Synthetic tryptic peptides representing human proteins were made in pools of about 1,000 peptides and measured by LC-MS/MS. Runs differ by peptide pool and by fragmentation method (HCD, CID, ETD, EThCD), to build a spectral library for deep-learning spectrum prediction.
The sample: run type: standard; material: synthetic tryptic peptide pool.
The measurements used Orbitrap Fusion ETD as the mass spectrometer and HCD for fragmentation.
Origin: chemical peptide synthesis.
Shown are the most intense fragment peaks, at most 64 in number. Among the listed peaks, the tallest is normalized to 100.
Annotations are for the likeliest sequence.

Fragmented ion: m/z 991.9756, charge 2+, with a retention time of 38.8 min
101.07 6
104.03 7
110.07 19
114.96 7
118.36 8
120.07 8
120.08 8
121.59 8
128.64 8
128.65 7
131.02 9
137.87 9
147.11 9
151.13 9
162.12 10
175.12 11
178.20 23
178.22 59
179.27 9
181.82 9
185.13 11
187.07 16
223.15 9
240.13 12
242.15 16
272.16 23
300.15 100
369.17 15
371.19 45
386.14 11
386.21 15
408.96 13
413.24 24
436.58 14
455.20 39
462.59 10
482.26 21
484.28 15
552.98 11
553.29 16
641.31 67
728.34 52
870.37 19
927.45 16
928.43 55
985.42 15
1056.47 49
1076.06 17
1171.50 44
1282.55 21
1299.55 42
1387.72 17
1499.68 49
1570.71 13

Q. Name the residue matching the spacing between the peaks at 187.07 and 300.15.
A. The gap is 113.08, which matches leucine or isoleucine (L/I), residue mass 113.08.

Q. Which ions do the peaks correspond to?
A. y6 = 641.31 | y7 = 728.34 | y9 = 928.43 | y11 = 1056.47 | y12 = 1171.50 | y13 = 1299.55 | y15 = 1499.68 | y16 = 1570.71 | b2 = 187.07 | b3 = 300.15 | b4 = 413.24 | b5 = 484.28 | y13-NH3 = 1282.55 | b6-H2O = 553.29 | a3 = 272.16 | LA internal = 185.13 | LQ internal = 242.15 | PYGH internal = 455.20 | Imm-Q = 101.07 | Imm-H = 110.07

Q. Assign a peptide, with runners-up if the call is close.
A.
1) GEILASLQDGAAESPYGHPA (prob. 0.99)

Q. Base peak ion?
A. The peak at m/z 300.15 is b3: the first 3 residues (GEI), charge 1+.